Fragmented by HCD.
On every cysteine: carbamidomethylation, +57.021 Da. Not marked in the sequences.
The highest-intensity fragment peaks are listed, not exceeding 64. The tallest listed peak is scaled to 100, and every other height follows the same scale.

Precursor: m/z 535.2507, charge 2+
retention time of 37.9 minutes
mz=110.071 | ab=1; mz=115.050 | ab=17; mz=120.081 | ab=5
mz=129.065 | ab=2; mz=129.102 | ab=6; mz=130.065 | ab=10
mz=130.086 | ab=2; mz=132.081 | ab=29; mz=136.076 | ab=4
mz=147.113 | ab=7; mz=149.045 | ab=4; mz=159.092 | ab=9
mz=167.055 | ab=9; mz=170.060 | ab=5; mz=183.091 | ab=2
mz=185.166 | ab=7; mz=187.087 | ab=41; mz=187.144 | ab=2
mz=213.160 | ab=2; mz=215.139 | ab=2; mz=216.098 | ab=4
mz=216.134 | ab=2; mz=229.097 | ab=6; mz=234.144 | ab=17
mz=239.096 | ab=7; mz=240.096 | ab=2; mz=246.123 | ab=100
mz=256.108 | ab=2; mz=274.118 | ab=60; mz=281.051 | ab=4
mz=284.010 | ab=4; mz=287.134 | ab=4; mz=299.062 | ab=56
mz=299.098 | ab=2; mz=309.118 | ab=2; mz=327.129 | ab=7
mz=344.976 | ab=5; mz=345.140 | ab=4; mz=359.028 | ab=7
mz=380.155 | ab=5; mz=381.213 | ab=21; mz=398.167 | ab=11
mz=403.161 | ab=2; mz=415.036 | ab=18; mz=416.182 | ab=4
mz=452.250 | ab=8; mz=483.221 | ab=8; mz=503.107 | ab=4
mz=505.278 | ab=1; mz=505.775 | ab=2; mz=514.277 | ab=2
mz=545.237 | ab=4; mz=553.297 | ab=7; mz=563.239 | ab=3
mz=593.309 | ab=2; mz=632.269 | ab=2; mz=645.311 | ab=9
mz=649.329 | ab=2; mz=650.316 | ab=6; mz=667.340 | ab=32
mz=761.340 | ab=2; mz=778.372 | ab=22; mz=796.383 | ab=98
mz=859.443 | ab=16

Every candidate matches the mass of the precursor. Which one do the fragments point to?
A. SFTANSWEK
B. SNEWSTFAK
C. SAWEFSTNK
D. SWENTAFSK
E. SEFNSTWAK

Option D.

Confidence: 99%
Fragment matches:
120.081 → imm. F
129.102 → y1-18
130.086 → y1-17
147.113 → y1
159.092 → imm. W
216.098 → int. NT
216.134 → y2-18
234.144 → y2
246.123 → a2
256.108 → b2-18
274.118 → b2
287.134 → int. NTA
327.129 → int. ENT-18
345.140 → int. ENT
381.213 → y3
403.161 → b3
452.250 → y4
483.221 → y8-17(2+)
553.297 → y5
649.329 → y6-18
650.316 → y6-17
667.340 → y6
778.372 → y7-18
796.383 → y7